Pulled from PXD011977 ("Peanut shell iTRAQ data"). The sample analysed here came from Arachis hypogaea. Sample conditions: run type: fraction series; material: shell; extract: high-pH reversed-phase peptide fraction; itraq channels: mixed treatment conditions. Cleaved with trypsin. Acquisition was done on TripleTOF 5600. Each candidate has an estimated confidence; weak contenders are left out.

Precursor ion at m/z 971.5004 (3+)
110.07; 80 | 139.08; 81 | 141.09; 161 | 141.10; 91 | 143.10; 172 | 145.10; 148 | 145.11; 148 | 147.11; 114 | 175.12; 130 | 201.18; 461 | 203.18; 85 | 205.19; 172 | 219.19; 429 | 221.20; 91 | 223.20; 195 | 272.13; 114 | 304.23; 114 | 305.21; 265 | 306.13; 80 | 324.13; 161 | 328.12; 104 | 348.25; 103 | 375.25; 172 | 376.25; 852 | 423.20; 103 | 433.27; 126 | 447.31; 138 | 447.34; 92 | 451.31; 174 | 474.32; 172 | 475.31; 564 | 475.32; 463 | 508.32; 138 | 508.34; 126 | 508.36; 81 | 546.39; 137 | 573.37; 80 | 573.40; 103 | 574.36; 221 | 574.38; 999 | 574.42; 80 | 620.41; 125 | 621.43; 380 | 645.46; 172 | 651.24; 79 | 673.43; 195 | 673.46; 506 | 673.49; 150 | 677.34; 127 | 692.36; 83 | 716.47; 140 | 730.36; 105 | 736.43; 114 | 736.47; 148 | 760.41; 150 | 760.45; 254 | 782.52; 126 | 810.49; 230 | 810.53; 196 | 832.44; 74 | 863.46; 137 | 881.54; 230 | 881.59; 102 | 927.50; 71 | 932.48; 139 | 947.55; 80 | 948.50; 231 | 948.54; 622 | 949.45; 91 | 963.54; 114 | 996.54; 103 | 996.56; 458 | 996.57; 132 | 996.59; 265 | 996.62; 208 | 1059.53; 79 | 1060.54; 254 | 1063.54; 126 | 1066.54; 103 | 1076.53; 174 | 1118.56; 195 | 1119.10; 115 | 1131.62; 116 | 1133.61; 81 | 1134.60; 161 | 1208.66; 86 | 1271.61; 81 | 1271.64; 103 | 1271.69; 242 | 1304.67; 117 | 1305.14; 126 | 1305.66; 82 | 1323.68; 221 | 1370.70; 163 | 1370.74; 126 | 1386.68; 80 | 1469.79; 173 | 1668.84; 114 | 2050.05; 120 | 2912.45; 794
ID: (+304.21)-QEDGEGRPPQAAQLAQGDTTVGINR [0.90]
PTMs: an iTRAQ 8-plex tag on the N-terminus
Calculated monoisotopic mass: 2911.4691 Da
Error: +3.5 ppm
Share of listed intensity explained: 14%
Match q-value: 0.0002
Matched peaks:
ion	m/z
y1 +R	175.12
y7	760.41
y9 +GD	932.48
y10 +Q	1060.54
y20	2050.05
y22^2 +GE	1118.56
b1 +(+304.21)-Q	433.27
b3 +ED	677.34
b7	1076.53
b13	1668.84
y2-NH3	272.13
precursor	2912.45
cleaved tag	305.21